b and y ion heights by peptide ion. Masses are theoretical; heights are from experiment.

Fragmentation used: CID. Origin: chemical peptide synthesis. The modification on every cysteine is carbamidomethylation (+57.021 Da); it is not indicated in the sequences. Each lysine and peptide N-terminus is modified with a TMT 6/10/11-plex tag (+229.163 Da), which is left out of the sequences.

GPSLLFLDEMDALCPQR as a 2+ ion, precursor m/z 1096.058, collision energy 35
384.244 1 b2
400.230 6 y3
471.276 10 b3
560.261 12 y4
584.361 21 b4
617.763 4 y10++
673.345 4 y5
674.305 2 y11++
697.445 38 b5
744.382 100 y6
747.839 2 y12++
844.513 18 b6
859.409 8 y7
860.923 3 y14++
904.440 1 y15++
952.966 6 y16++
957.597 16 b7
990.450 18 y8
1072.624 60 b8
1119.492 62 y9
1201.667 17 b9
1234.519 23 y10
1332.707 7 b10
1347.603 21 y11
1447.734 74 b11
1494.672 37 y12
1518.771 7 b12
1607.756 18 y13
1631.855 10 b13
1720.840 6 y14
1791.886 10 b14
1807.872 2 y15
1904.924 7 y16

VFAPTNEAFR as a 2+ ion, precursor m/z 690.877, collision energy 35
322.187 1 y2
329.239 32 b1
393.224 19 y3
476.307 35 b2
522.267 3 y4
547.344 49 b3
636.310 3 y5
644.397 1 b4
737.358 2 y6
745.445 8 b5
834.410 61 y7
859.488 7 b6
905.448 37 y8
988.530 28 b7
1052.516 100 y9
1059.567 17 b8
1206.636 11 b9

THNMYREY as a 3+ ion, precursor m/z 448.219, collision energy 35
182.081 16 y1
234.642 21 b2++
291.664 100 b3++
331.218 5 b1
357.184 21 b4++
381.168 11 y5++
438.715 21 b5++
467.225 16 y3
468.277 58 b2
516.766 5 b6++
581.287 21 b7++
582.320 16 b3
630.288 74 y4
713.360 5 b4
761.329 26 y5
875.372 11 y6
876.424 5 b5

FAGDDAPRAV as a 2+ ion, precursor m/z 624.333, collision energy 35
345.224 1 y3
377.239 10 b1
442.277 6 y4
448.276 7 b2
505.297 4 b3
513.314 100 y5
530.275 16 b8++
565.793 4 b9++
628.341 17 y6
735.351 88 b5
800.390 4 y8
806.388 16 b6
871.427 7 y9

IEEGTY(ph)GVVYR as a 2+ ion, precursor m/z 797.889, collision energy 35
338.182 23 y2
343.254 32 b1
418.689 1 y6++
437.251 18 y3
472.297 56 b2
497.723 2 y8++
536.319 4 y4
593.341 14 y5
601.339 81 b3
658.361 10 b4
759.409 46 b5
836.370 8 y6
937.418 12 y7
994.439 100 y8
1002.438 6 b6
1059.460 14 b7
1123.482 11 y9
1158.528 46 b8
1252.525 11 y10
1257.597 41 b9
1420.660 29 b10

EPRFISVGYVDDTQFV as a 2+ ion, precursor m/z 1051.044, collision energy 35
359.213 12 b1
558.324 4 b8++
609.288 1 y5
612.367 2 b3
639.856 10 b9++
689.390 11 b10++
724.315 1 y6
746.904 93 b11++
759.435 4 b4
804.417 90 b12++
823.383 2 y7
854.941 13 b13++
871.941 3 y15++
872.519 11 b5
918.970 100 b14++
959.551 8 b6
986.447 5 y8
992.504 52 b15++
1058.620 5 b7
1115.641 6 b8
1229.568 2 y11
1278.704 9 b9
1377.773 11 b10
1492.800 5 b11
1607.827 7 b12
1708.874 3 b13
1742.875 18 y15
1836.933 2 b14